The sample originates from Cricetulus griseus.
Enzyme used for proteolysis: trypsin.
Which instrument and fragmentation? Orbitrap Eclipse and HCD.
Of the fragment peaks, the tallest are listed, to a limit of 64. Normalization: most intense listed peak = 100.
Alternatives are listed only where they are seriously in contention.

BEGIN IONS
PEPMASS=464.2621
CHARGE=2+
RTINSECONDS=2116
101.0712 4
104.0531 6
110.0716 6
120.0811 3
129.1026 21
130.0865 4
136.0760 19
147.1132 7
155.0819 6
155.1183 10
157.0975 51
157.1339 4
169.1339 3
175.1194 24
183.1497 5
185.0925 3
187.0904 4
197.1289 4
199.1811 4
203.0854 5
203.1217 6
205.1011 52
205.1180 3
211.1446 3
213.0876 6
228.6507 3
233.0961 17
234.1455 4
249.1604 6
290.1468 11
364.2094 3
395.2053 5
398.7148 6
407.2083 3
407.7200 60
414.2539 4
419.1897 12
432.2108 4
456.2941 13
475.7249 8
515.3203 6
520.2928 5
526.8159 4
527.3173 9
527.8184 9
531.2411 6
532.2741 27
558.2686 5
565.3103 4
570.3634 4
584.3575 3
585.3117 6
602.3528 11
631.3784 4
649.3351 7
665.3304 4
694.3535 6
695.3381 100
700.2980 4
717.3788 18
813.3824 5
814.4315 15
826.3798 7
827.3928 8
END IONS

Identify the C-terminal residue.
K = lysine.

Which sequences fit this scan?
1. LPDSPALSK, 99%

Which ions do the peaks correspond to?
ion	m/z
y1-H2O	129.1026
y1-NH3	130.0865
y1	147.1132
a2	183.1497
b2	211.1446
y2	234.1455
y5-H2O++	249.1604
y8-H2O++	398.7148
y8++	407.7200
y5	515.3203
y6	602.3528
y7	717.3788
y8	814.4315
Looks chimeric with: TMYLEDR (2+, m/z 464.22): y1 175.1194, b2 233.0961, y2 290.1468, y3 419.1897, y4 532.2741, y5 695.3381, y6 826.3798